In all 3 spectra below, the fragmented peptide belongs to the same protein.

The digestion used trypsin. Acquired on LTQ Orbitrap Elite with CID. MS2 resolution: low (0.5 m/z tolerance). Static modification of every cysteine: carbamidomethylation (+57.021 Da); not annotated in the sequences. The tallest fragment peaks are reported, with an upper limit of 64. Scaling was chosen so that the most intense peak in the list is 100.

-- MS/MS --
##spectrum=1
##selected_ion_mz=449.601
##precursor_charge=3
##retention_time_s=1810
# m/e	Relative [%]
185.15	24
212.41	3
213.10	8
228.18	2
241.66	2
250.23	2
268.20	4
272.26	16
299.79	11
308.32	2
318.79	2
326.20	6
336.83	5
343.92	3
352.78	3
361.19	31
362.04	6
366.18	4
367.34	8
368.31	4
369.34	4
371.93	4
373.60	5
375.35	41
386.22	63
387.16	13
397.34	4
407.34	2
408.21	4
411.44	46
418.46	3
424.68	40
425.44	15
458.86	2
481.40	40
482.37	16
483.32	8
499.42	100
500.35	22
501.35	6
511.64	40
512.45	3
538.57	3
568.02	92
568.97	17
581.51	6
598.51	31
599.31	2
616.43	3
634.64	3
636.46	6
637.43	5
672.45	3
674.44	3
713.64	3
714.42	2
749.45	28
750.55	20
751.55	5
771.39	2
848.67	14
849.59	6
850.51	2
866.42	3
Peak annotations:
y2 +PR 272.26
y3 +N 386.22
y4 +L 499.42
y5 +V 598.51
y5²⁺ 299.79
y9²⁺ 511.64
y10²⁺ +I 568.02
y11³⁺ +P 411.44
b2 +DP 213.10
b3 +I 326.20
b6 +RPG 636.46
b6²⁺ 318.79
b7 +I 749.45
b7²⁺ 375.35
b8 +V 848.67
b8²⁺ 424.68
b10²⁺ +LN 538.57
a2 185.15
b9²⁺ or y4-H2O 481.40
y3 iso1 387.16
y4 iso1 500.35
y5 iso1 599.31
b8 iso1 849.59
Top hit: DPIRPGIVLNPR
How sure: high

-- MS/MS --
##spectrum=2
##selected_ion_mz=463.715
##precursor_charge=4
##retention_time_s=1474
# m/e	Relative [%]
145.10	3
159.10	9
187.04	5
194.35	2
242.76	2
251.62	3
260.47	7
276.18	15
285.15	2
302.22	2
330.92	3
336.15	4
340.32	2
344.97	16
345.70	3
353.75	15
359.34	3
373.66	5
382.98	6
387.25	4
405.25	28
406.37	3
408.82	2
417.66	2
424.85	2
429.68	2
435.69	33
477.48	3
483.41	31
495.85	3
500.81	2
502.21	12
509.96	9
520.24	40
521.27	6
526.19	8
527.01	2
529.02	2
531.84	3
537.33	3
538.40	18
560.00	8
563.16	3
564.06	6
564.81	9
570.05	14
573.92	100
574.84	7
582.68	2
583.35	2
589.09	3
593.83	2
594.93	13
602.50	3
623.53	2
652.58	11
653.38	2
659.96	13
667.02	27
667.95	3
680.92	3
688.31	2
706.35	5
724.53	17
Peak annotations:
y2 +TR 276.18
y3 +E 405.25
y4 +D 520.24
y5 +W 706.35
y5²⁺ 353.75
y16³⁺ 570.05
b2 +SG 145.10
b9²⁺ 424.85
b11²⁺ +AV 509.96
b12²⁺ +G 538.40
b13²⁺ +A 573.92
b14²⁺ +W 667.02
b15²⁺ +D 724.53
b15³⁺ 483.41
b17³⁺ +ET 560.00
y3-H2O 387.25
y4-H2O 502.21
y5-H2O 688.31
b13-H2O²⁺ 564.81
W immonium 159.10
y3 iso1 406.37
y4 iso1 521.27
Top hit: SGDGSGLHHAVGAWDETR
How sure: high

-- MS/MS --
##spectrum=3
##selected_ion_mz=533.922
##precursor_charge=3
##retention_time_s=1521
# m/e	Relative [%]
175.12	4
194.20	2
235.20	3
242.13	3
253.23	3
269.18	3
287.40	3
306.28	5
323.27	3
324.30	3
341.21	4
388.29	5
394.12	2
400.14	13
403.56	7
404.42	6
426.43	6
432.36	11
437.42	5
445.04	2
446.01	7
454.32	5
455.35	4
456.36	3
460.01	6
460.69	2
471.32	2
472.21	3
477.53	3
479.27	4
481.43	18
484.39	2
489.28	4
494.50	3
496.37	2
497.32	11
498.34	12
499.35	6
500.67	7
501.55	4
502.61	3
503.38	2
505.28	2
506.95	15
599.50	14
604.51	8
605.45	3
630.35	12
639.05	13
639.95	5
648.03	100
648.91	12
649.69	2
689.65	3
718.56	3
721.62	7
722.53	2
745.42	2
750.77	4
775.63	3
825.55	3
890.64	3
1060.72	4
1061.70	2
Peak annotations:
y1 +R 175.12
y6 775.63
y7 +D 890.64
y7²⁺ 446.01
y9 +GL 1060.72
y11²⁺ +PH 648.03
y11³⁺ 432.36
y12²⁺ +M(+15.99) 721.62
y12³⁺ 481.43
b3 +TGM(+15.99) 306.28
b8 825.55
b9²⁺ +K 477.53
y5-NH3 630.35
y11-H2O²⁺ 639.05
y9 iso1 1061.70
Top hit: TGM(+15.99)PHGLDKDQTQR
How sure: high

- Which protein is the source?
  Lipoprotein (MXAN_2710, Q1D8U6, Myxococcus xanthus).

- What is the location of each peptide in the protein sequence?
  SGDGSGLHHAVGAWDETR (162-179), DPIRPGIVLNPR (298-309), TGMPHGLDKDQTQR (393-406).

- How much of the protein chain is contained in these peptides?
  The sequence coverage is 44 of 531 residues, equal to 8%.